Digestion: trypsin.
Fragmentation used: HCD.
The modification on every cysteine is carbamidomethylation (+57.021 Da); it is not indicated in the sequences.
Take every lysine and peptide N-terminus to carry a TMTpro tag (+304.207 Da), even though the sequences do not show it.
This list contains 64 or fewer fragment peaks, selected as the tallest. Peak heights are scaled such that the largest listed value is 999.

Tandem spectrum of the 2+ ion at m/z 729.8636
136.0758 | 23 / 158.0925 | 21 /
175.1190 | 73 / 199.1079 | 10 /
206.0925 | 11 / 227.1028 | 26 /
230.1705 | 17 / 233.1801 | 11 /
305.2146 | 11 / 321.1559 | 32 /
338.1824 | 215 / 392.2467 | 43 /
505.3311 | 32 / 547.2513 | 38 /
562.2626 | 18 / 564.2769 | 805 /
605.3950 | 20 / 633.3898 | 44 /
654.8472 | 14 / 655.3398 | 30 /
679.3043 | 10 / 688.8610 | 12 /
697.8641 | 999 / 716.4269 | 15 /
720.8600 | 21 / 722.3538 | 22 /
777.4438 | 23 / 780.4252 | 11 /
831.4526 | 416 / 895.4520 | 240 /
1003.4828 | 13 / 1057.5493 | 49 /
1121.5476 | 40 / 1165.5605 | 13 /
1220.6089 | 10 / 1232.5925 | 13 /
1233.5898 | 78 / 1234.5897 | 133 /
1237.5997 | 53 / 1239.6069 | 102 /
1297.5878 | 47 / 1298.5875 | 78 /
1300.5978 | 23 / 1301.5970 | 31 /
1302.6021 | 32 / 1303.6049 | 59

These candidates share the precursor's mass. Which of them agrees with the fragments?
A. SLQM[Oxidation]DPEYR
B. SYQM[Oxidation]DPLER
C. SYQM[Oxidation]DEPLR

A (SLQM[Oxidation]DPEYR). b and y ion matches: 10 for A, 2 for B and 2 for C.

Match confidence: almost certain
Fragment matches: 175.1190 y1 | 338.1824 y2 | 564.2769 y4 | 679.3043 y5 | 392.2467 b1 | 505.3311 b2 | 633.3898 b3 | 780.4252 b4 | 895.4520 b5 | 1121.5476 b7 | 158.0925 y1-NH3 | 321.1559 y2-NH3 | 547.2513 y4-NH3 | 1003.4828 y8-CH4SO | 716.4269 b4-CH4SO | 831.4526 b5-CH4SO | 1057.5493 b7-CH4SO | 1220.6089 b8-CH4SO | 605.3950 a3 | 697.8641 p-CH4SO++ | 720.8600 p-H2O++ | 199.1079 int(PE-CO) | 227.1028 int(PE) | 136.0758 immonium Y | 305.2146 cleaved tag